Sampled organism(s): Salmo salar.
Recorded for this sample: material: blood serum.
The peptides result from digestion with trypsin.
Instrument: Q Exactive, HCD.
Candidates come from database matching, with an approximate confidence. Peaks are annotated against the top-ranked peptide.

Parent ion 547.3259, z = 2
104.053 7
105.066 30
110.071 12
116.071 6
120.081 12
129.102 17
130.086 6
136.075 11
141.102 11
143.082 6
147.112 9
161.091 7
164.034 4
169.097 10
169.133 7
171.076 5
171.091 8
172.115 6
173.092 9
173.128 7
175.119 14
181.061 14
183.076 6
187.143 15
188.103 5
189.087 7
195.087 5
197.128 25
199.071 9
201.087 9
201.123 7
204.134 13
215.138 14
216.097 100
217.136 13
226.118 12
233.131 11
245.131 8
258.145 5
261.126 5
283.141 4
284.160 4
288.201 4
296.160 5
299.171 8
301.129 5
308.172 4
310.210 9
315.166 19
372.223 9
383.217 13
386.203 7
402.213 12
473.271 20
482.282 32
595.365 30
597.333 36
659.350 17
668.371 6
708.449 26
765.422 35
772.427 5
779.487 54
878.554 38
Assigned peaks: 175.119: y1, 288.201: y2, 482.282: y4, 595.365: y5, 708.449: y6, 779.487: y7, 878.554: y8, 216.097: b2, 315.166: b3, 386.203: b4, 199.071: b2-NH3, 188.103: a2, 299.171: int. QVA, 308.172: int. LGH, 110.071: Imm-H
Proposed peptide: SQVALLGHIR, almost certain
Modifications: none
Precursor error: -2.9 ppm
Intensity explained: 41%
Measured neutral mass: 1092.637 Da
Looks chimeric with: LTIPAPQGPAK/2 at m/z 546.83, with 147.112: y1, 215.138: b2, 372.223: y4, 597.333: y6, 668.371: y7, 765.422: y8